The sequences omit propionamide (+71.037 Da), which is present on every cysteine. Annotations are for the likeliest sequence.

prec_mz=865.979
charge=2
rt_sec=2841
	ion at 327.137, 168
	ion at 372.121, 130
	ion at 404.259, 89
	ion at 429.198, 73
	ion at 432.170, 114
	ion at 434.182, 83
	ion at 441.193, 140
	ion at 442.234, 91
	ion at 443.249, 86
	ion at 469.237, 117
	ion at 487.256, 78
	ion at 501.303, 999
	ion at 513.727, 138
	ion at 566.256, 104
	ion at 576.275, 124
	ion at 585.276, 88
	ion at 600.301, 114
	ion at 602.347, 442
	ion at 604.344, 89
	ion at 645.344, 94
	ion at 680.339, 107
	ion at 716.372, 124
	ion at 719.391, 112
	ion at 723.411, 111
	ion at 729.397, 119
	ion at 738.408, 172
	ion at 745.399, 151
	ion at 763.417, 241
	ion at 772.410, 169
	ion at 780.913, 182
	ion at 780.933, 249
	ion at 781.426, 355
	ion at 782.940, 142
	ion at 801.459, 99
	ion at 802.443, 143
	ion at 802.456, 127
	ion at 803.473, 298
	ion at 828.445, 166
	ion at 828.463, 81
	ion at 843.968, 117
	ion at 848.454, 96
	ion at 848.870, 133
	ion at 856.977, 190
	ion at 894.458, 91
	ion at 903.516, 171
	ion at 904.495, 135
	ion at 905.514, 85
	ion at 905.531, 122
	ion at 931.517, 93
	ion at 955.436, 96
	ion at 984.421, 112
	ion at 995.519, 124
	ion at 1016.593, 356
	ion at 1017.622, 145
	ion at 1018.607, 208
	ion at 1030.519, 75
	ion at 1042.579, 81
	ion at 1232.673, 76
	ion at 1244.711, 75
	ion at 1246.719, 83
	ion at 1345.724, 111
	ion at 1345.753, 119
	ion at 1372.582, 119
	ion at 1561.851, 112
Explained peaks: 501.303 (y4) | 602.347 (y5 +T) | 802.456 (y7 +TV) | 903.516 (y8 +T) | 1016.593 (y9 +I) | 1244.711 (y11 +N[+0.9840]L) | 1345.753 (y12 +T) | 780.933 (y14++ +SQ) | 487.256 (b5) | 828.445 (b8 +N[+0.9840]LI) | 443.249 (y8-H2O++) | 772.410 (y14-NH3++) | 828.463 (y15-H2O++) | 469.237 (b5-H2O) | 856.977 (precursor-H2O++) | 432.170 (int. SQTN[+0.9840])
Assignment: GISQTN[+0.9840]LITTVTPEKK, probability 95%
Modifications: deamidation on N6
Chemical formula: C75H131N19O27
Calculated mass: 1729.9462 Da
Protein match: Band 4.1-like protein 3 (EPB41L3, Q9Y2J2)
Position in protein: 458-473
Organism: Homo sapiens
Neutral mass: 1729.943 Da
Order not fixed by the main ion series: G1-I2, S3-Q4, N6-L7, T10-V11, P13-K16

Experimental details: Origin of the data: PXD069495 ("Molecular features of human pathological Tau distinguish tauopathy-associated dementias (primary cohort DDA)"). The specimen is from Homo sapiens. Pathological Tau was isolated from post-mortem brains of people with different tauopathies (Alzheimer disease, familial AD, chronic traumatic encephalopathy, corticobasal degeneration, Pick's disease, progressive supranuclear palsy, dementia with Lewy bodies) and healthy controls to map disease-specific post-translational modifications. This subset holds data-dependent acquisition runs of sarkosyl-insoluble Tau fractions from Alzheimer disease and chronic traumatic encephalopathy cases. Enzymatic digestion was performed using trypsin. Mass spectrometer: timsTOF Pro.